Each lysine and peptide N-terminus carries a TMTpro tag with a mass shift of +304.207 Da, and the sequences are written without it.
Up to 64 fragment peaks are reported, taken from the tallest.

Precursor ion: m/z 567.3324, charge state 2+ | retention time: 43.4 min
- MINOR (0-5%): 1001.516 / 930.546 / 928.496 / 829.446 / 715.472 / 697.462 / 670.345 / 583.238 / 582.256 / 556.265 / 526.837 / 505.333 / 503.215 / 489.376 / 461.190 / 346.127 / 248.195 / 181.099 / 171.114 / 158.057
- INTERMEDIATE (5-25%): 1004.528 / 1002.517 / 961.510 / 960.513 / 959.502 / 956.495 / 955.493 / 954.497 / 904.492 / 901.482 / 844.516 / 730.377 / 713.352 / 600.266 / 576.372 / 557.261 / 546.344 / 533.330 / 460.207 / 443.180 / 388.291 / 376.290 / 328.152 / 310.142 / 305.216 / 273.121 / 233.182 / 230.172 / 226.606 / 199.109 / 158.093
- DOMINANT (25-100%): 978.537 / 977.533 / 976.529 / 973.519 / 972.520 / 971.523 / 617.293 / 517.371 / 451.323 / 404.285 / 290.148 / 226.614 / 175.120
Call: VIPTEDR, 0.50; alternatively VLPTEDR, 0.50
Observed mass: 1132.650 Da
Ion assignments (top candidate): 175.12: y1, 290.15: y2, 617.29: y5, 730.38: y6, 404.29: b1, 517.37: b2, 715.47: b4, 844.52: b5, 158.09: y1-NH3, 273.12: y2-NH3, 503.22: y4-NH3, 600.27: y5-NH3, 713.35: y6-NH3, 697.46: b4-H2O, 376.29: a1, 489.38: a2, 310.14: internal PTE-H2O, 328.15: internal PTE, 346.13: internal TED, 443.18: internal PTED, 305.22: tag ion

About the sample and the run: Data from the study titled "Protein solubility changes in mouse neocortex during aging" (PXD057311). The sample under study is from Mus musculus. Experimental condition: run type: fraction series; material: neocortex; fraction: basic pH fraction 54. Proteins were digested with trypsin. MS2 spectra: HCD, acquired on Orbitrap Exploris 480.